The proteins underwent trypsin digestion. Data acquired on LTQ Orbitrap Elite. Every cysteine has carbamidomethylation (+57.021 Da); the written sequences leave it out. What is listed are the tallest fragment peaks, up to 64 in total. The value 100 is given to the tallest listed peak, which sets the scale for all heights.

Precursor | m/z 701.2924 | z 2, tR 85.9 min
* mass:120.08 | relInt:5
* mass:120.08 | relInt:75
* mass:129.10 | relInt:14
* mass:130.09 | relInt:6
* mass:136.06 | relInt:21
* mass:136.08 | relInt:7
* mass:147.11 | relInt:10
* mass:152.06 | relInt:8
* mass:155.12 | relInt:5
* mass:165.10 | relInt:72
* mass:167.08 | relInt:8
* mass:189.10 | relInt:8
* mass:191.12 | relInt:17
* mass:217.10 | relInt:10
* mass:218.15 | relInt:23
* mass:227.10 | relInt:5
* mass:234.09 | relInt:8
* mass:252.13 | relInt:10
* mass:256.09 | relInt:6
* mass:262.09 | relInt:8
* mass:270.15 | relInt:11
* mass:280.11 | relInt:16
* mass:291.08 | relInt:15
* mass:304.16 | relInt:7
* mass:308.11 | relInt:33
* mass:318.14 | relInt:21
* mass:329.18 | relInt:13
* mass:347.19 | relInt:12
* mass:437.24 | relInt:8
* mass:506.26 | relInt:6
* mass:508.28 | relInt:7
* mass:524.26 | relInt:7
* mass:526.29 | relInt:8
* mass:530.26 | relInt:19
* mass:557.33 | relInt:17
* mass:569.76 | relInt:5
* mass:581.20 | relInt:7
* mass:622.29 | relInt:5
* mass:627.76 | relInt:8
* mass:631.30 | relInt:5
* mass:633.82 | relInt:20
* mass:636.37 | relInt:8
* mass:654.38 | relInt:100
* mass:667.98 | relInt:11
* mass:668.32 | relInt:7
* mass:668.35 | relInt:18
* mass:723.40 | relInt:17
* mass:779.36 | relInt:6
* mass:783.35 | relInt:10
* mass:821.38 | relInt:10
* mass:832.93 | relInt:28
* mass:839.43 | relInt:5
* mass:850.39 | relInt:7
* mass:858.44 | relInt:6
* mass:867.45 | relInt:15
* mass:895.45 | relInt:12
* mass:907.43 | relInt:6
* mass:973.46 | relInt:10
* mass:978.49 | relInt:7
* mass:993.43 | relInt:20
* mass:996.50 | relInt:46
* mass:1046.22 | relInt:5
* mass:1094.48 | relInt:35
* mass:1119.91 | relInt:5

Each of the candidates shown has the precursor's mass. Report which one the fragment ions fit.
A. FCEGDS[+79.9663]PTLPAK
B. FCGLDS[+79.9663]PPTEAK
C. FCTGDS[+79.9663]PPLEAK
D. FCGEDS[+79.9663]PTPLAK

C, FCTGDS[+79.9663]PPLEAK. Count of matched b and y ions: 5 for A, 6 for B, 11 for C and 5 for D.

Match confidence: 99%
Ion assignments: 120.08: Imm-F, 129.10: y1-18, 130.09: y1-17, 147.11: y1, 218.15: y2, 234.09: int CT-28, 262.09: int CT, 280.11: a2, 308.11: b2, 329.18: y3-18, 347.19: y3, 437.24: int PPLE, 508.28: int PPLEA, 557.33: y5, 581.20: b5, 627.76: y11^2, 636.37: y6-18, 654.38: y6, 723.40: y7-98, 821.38: y7, 895.45: y9-98, 993.43: y9, 996.50: y10-98, 1094.48: y10